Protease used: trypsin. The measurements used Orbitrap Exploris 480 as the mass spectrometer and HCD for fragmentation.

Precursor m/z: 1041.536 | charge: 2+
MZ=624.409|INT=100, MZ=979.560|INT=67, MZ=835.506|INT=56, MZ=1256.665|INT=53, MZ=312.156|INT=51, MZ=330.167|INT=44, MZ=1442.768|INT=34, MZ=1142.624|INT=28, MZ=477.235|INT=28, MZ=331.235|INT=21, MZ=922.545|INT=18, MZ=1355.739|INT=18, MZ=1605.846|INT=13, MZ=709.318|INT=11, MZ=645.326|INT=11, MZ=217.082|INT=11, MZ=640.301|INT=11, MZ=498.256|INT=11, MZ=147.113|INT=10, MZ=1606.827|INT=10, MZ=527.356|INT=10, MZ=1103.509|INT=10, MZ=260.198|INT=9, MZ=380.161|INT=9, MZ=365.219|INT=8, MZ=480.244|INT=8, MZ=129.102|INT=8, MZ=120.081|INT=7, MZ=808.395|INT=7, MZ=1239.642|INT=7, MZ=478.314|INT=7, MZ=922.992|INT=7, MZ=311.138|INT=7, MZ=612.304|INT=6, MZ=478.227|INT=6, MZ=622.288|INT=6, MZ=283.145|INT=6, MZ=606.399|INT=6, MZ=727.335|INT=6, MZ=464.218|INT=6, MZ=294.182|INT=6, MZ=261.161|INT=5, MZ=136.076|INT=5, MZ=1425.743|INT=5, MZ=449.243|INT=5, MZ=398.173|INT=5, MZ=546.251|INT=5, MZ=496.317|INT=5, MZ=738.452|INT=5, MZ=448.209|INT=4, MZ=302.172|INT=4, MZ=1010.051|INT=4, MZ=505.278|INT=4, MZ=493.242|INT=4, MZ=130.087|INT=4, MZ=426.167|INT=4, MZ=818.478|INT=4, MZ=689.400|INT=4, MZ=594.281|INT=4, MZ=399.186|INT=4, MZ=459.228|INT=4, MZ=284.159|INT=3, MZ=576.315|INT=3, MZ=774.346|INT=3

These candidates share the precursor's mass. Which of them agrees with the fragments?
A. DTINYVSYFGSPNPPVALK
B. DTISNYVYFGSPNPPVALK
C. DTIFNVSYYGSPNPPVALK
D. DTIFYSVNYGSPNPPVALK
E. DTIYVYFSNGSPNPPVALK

Final answer: D, DTIFYSVNYGSPNPPVALK.

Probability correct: 0.99
Peak identities: F immonium = 120.081, y(1)-H2O = 129.102, y(1)-NH3 = 130.087, Y immonium = 136.076, y(1) = 147.113, b(2) = 217.082, y(2) = 260.198, int IF = 261.161, int FY-CO = 283.145, int PPV = 294.182, a(3) = 302.172, int FY = 311.138, b(3)-H2O = 312.156, b(3) = 330.167, y(3) = 331.235, int PPVA = 365.219, int FYS-H2O = 380.161, int FYS = 398.173, a(4) = 449.243, b(4)-H2O = 459.228, int YSVN = 464.218, b(4) = 477.235, int PNPPV = 505.278, y(5) = 527.356, int PNPPVA = 576.315, a(5) = 612.304, b(5)-H2O = 622.288, y(6) = 624.409, b(5) = 640.301, b(6)-H2O = 709.318, b(6) = 727.335, y(7) = 738.452, b(7)-H2O = 808.395, y(8)-NH3 = 818.478, y(8) = 835.506, y(9) = 922.545, y(10) = 979.560, b(9) = 1103.509, y(11) = 1142.624, y(12)-NH3 = 1239.642, y(12) = 1256.665, y(13) = 1355.739, y(14)-NH3 = 1425.743, y(14) = 1442.768